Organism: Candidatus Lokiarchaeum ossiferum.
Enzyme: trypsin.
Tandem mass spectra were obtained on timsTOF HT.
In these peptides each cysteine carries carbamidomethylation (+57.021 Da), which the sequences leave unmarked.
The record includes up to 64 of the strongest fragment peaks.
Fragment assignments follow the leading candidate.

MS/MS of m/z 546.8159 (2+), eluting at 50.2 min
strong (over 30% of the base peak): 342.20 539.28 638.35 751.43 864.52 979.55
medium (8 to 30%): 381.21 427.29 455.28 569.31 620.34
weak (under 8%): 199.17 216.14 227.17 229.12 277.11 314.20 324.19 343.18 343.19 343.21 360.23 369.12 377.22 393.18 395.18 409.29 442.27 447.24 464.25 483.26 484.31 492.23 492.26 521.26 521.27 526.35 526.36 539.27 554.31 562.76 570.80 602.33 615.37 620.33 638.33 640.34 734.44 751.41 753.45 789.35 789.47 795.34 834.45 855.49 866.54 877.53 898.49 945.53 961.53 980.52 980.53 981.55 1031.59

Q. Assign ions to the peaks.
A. y2-H2O = 216.14; b2 = 229.12; a3 = 314.20; b3-H2O = 324.19; b3 = 342.20; y3 = 381.21; int(GTFS) = 393.18; b4 = 455.28; y4-H2O = 464.25; y5-H2O = 521.27; y5 = 539.28; y6-H2O = 620.34; y6 = 638.35; y7 = 751.43; y8 = 864.52; y9-H2O = 961.53; y9 = 979.55

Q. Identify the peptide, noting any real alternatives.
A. IDLLVGTFSK
Confidence: very strong
Competing matches: none in contention

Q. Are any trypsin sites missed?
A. Zero.

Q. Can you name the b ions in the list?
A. b2, b3 and b4.

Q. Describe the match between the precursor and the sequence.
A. Against the calculated m/z of 546.8186, the error is -5.0 ppm.